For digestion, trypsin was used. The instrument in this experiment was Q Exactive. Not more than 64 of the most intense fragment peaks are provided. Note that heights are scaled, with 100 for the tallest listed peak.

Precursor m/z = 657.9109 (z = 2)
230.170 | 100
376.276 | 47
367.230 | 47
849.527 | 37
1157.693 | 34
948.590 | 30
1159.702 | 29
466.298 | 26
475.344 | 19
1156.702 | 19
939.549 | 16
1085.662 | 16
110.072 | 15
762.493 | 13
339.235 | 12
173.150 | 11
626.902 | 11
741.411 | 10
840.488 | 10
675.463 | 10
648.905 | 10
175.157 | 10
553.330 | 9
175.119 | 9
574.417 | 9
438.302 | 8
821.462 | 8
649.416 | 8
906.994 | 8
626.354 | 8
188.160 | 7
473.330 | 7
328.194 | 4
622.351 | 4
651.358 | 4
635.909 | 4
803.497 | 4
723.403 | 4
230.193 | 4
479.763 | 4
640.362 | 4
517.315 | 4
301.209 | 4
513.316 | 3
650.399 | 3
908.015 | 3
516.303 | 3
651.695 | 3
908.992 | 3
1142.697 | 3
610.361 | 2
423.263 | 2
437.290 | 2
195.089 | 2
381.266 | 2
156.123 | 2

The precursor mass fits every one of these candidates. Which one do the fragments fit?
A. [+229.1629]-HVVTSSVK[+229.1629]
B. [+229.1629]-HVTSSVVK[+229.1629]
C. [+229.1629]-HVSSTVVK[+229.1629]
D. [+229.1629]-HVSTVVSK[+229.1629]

[+229.1629]-HVSSTVVK[+229.1629], listed as C. b and y ions matched: 9 for A, 10 for B, 14 for C and 8 for D.

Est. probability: 99%
Annotation:
immonium H 110.072
intact tag 230.170
a1 339.235
b1 367.230
y1 376.276
a2 438.302
b2 466.298
y2 475.344
b3 553.330
y3 574.417
b4-H2O 622.351
b4 640.362
prec-H2O++ 648.905
y4 675.463
b5-H2O 723.403
b5 741.411
y5 762.493
b6 840.488
y6 849.527
b7 939.549
y7 948.590